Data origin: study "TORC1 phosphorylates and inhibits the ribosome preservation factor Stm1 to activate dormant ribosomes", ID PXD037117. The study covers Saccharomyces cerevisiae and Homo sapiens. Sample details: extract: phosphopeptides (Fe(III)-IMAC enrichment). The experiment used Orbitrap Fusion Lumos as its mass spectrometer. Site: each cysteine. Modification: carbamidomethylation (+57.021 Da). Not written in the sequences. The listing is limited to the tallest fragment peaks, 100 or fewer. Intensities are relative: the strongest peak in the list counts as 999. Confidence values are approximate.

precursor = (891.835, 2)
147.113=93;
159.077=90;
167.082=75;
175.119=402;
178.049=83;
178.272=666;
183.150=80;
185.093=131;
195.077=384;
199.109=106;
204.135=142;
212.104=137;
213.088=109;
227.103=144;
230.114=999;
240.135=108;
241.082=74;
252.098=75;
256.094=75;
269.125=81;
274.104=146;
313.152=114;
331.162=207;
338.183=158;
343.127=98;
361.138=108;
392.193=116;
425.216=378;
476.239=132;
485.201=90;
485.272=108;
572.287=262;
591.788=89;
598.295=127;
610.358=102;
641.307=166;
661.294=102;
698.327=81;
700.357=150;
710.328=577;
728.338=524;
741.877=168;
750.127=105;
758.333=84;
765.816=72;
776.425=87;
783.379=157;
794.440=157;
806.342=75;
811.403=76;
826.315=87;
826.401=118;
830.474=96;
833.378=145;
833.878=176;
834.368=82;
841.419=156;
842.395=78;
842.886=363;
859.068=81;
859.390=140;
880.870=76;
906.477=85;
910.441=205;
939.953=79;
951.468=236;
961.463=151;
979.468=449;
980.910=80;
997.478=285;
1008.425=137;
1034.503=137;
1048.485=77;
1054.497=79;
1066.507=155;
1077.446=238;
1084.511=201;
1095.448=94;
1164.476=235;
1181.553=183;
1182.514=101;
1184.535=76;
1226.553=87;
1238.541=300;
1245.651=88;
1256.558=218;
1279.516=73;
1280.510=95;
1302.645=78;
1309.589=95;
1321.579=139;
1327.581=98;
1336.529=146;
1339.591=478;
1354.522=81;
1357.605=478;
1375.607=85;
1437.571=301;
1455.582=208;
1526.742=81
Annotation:
y1	175.119
y2	338.183
y3	425.216
y4	572.287
y6	826.315
b2	230.114
b3	331.162
y5-H3PO4	641.307
y6-H3PO4	728.338
y7-H3PO4	841.419
y8-H3PO4	1008.425
y9-H3PO4	1095.448
y13-H3PO4	1455.582
b2-H2O	212.104
b2-NH3	213.088
b3-H2O	313.152
b5-H2O	485.201
b9-H3PO4	859.390
int. TGD-H2O	256.094
int. TGD	274.104
int. TGDS	361.138
Assignment: TQTGDSSS[Phospho]ISS[Phospho]FSYR
How sure: 80%
Competing matches: TQTGDSS[Phospho]SISS[Phospho]FSYR (5%); TQTGDSSS[Phospho]IS[Phospho]SFSYR (5%)
Positional isomers that this scan does not fully resolve.
Precursor neutral mass: 1781.655 Da